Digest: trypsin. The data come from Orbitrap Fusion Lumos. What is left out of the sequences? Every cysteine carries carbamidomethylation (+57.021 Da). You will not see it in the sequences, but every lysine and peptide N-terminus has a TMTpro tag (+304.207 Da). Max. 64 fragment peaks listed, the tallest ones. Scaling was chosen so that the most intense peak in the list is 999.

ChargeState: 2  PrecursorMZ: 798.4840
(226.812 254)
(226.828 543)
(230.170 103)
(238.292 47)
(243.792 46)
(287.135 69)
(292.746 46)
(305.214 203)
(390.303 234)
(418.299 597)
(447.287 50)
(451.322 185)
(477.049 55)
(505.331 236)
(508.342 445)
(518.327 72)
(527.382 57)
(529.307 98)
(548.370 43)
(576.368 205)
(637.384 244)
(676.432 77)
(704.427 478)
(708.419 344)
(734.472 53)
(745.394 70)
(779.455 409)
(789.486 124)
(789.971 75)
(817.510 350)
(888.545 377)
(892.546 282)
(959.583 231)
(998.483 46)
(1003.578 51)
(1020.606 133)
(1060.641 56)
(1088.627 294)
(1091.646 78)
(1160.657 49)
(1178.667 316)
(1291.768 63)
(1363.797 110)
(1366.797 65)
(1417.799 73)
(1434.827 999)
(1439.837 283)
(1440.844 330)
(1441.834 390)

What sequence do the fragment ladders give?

The precursor ion (m/z 798.4840, charge 2+) has a neutral mass of 1594.953 Da.

Reading the y ions from the C-terminus, with water plus a proton (19.018) as the start:
y1 451.322: +432.304 = K(+304.21)
y2 508.342: +57.020 = G
y3 637.384: +129.042 = E
y4 708.419: +71.035 = A
y5 779.455: +71.036 = A
y6 892.546: +113.091 = L/I
y7 1020.606: +128.060 = Q
y8 1091.646: +71.040 = A
y9 1178.667: +87.021 = S
Gap between the last y ion and the whole peptide (MH+): 417.29 = L/I with the terminal +304.21

Reading from the N-terminal end, the b series starts at a proton (1.007):
b1 418.299: +417.292 = L/I with the terminal +304.21
b2 505.331: +87.032 = S
b3 576.368: +71.037 = A
b4 704.427: +128.059 = Q
b5 817.510: +113.083 = L/I
b6 888.545: +71.035 = A
b7 959.583: +71.038 = A
b8 1088.627: +129.044 = E
Remainder from the last b ion to MH+ minus water: 489.32 = a gap (could be G + K(+304.21), in either order)

The peptide ISAQLAAEGK is the match, with a theoretical mass of 1594.954 Da. Telling L from I takes more than these masses.

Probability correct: 99%
Matched peaks: {"451.322": "y1", "508.342": "y2", "637.384": "y3", "708.419": "y4", "779.455": "y5", "892.546": "y6", "1020.606": "y7", "1091.646": "y8", "1178.667": "y9", "418.299": "b1", "505.331": "b2", "576.368": "b3", "704.427": "b4", "817.510": "b5", "888.545": "b6", "959.583": "b7", "1088.627": "b8", "1003.578": "y7-NH3", "1160.657": "y9-H2O", "390.303": "a1", "548.370": "a3", "676.432": "a4", "789.486": "prec-H2O²⁺", "789.971": "prec-NH3²⁺", "287.135": "internal-SAQ", "305.214": "tag ion"}